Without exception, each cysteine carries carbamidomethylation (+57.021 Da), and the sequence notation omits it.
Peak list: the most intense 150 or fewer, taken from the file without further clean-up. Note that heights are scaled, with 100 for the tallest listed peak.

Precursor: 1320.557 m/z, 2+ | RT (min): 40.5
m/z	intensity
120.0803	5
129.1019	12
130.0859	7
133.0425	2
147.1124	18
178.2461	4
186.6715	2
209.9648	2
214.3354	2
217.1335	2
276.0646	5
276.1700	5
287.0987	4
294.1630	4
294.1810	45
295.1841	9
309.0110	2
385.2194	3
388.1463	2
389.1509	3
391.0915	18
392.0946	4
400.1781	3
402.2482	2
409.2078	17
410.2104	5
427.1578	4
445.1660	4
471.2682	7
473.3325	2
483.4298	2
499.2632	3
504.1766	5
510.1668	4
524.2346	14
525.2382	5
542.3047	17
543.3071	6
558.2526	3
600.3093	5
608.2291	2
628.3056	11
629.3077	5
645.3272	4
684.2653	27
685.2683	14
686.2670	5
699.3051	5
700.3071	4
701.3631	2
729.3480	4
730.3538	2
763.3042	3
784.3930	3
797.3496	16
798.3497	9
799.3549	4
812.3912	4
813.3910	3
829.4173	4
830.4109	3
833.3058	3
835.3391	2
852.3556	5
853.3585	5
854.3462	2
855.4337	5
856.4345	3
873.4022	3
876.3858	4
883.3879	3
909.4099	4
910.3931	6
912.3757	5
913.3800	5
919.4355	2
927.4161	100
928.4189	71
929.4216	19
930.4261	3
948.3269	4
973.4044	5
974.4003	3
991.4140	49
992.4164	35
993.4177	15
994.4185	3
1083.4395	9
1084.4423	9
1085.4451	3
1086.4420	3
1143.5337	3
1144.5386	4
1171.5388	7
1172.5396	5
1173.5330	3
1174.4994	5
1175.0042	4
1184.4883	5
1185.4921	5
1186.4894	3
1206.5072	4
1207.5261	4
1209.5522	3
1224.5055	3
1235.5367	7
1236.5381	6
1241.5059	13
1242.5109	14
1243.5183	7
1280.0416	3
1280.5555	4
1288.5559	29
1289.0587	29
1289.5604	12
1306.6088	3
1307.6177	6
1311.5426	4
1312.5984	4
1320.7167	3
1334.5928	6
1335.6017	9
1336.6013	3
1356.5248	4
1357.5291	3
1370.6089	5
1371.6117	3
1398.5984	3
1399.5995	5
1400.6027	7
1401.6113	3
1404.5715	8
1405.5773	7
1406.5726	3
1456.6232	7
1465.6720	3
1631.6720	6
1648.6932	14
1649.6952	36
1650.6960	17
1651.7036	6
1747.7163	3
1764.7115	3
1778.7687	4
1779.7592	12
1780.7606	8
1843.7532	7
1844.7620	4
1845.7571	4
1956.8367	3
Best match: IDRNETM(ox)DPFYGTGNDICDDFK via the M+1 peak, moderate or IDRNETM(ox)DPFYGTGDDICDDFK, very low
Different peptides fit this precursor.
Measured neutral mass: 2639.099 Da (M+1 peak)
Fragment ions, taking the likeliest candidate: imm F (120.08), y1-H2O+ (129.10), y1-NH3+ (130.09), imm C(cam) (133.04), y1+ (147.11), y2-H2O+ (276.17), internal GND (287.10), y2+ (294.18), y2+ iso1 (295.18), b3+ (385.22), internal TGND (388.15), internal DIC (389.15), internal CDD (391.09), internal CDD iso1 (392.09), y3+ (409.21), y3+ iso1 (410.21), a4+ (471.27), b4+ (499.26), internal DICD (504.18), y4+ (524.23), y4+ iso1 (525.24), a5+ (600.31), b5+ (628.31), b5+ iso1 (629.31), y5+ (684.27), y5+ iso1 (685.27), y5+ iso2 (686.27), b6+ (729.35), b6+ iso1 (730.35), y6+ (797.35), y6+ iso1 (798.35), y6+ iso2 (799.35), b7-CH4SO+ (812.39), b7-CH4SO+ iso1 (813.39), b7+ (876.39), y7+ (912.38), y7+ iso1 (913.38), b8-CH4SO+ (927.42), b8-CH4SO+ iso1 (928.42), b8-CH4SO+ iso2 (929.42), b8-CH4SO+ iso3 (930.43), b8-H2O+ (973.40), b8-H2O+ iso1 (974.40), b8+ (991.41), b8+ iso1 (992.42), b8+ iso2 (993.42), b8+ iso3 (994.42), y9+ (1083.44), y9+ iso1 (1084.44), y9+ iso2 (1085.45), y9+ iso3 (1086.44), b10-CH4SO+ (1171.54), b10-CH4SO+ iso1 (1172.54), b10-CH4SO+ iso2 (1173.53), y10+ (1184.49), y10+ iso1 (1185.49), y10+ iso2 (1186.49), b10+ (1235.54), b10+ iso1 (1236.54), y11+ (1241.51), y11+ iso1 (1242.51), y11+ iso2 (1243.52), precursor-NH3++ (1311.54), b11-CH4SO+ (1334.59), b11-CH4SO+ iso1 (1335.60), b11-CH4SO+ iso2 (1336.60), a11+ (1370.61), a11+ iso1 (1371.61), b11+ (1398.60), b11+ iso1 (1399.60), b11+ iso2 (1400.60), b11+ iso3 (1401.61), y12+ (1404.57), y12+ iso1 (1405.58), y12+ iso2 (1406.57), y14-NH3+ (1631.67), y14+ (1648.69), y14+ iso1 (1649.70), y14+ iso2 (1650.70), y14+ iso3 (1651.70), b16-CH4SO+ (1778.77), b16-CH4SO+ iso1 (1779.76), b16-CH4SO+ iso2 (1780.76)

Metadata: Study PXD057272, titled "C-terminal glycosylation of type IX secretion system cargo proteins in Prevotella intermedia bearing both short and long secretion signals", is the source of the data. Species: Prevotella intermedia ATCC 25611 = DSM 20706. The sample: strain: ATCC 25611; medium: brain-heart infusion and tryptic soy broth with hemin, vitamin K and cysteine; time: 24 h growth. Digestion protease: trypsin. The instrument was Orbitrap Fusion Lumos.